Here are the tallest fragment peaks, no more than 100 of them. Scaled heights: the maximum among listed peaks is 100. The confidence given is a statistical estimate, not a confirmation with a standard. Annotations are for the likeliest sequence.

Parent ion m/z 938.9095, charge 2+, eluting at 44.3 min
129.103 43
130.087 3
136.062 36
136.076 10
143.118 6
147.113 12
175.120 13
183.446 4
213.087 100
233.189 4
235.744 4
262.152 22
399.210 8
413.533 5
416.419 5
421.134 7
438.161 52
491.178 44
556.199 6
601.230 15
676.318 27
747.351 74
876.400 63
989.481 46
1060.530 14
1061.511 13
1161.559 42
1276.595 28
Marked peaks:
- 175.120: y1
- 262.152: y2
- 399.210: y3
- 676.318: y5
- 747.351: y6
- 876.400: y7
- 989.481: y8
- 1060.530: y9
- 1161.559: y10
- 1276.595: y11
- 438.161: b4
- 601.230: b5
- 421.134: b4-NH3
- 213.087: PD internal
- 491.178: PDYD internal
- 136.076: immonium Y
Ranking:
  [Gln->pyro-Glu]-QNPDYDTALEANYHSR, 99%
Modified residues: cyclisation to pyroglutamate on the N-terminus; Formula: C80H113N23O30; Monoisotopic mass: 1875.8024 Da; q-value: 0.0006; Measured neutral mass: 1875.804 Da; Order not shown by the fragments: Q1-D4, N12-Y13

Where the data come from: Sample conditions: organism: Bacillus sp. The digest was prepared with trypsin.